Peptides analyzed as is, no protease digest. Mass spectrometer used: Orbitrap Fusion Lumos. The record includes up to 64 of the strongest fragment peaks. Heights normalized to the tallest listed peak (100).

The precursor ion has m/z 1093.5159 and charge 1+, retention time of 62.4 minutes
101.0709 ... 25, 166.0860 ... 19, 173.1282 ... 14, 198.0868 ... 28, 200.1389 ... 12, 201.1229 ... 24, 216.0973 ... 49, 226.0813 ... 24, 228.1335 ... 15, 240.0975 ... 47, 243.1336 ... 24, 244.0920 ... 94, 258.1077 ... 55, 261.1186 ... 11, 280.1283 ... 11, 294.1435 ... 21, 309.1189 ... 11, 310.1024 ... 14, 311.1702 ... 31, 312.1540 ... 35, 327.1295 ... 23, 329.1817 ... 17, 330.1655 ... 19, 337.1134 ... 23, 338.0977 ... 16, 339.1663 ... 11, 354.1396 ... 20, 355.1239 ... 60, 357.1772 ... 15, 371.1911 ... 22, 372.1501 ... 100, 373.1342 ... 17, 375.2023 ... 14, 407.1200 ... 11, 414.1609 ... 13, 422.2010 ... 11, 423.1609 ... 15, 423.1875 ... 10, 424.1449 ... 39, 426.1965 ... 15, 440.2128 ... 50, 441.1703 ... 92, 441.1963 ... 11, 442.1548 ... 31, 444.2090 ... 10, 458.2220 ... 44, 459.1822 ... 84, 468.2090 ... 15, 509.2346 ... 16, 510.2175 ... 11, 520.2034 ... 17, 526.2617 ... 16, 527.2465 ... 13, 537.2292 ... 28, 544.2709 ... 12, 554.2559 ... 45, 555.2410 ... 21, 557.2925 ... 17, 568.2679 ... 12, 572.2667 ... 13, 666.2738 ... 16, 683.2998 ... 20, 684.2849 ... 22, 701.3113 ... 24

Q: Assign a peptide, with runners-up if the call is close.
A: NEQSLEQVF
Probability correct: 0.99
Other possibilities: none

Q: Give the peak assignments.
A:
imm Q 101.0709
y1 166.0860
a2 216.0973
b2 244.0920
QSL-H2O internal 311.1702
SLE-H2O internal 312.1540
QSL internal 329.1817
SLE internal 330.1655
EQV-H2O internal 339.1663
EQV internal 357.1772
LEQ internal 371.1911
b3 372.1501
y3-H2O 375.2023
b4-H2O 441.1703
b4-NH3 442.1548
EQSL internal 458.2220
b4 459.1822
a5 544.2709
b5-H2O 554.2559
b5-NH3 555.2410
b5 572.2667
b6-H2O 683.2998
b6-NH3 684.2849
b6 701.3113

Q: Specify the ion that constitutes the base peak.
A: What appears at m/z 372.1501 is b3, namely the first 3 residues (NEQ), charge 1+.

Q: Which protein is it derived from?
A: Cold-inducible RNA-binding protein (CIRBP, Q14011), residues 18 to 26.

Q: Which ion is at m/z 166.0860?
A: What appears at m/z 166.0860 is y1, namely the last residue (F), charge 1+.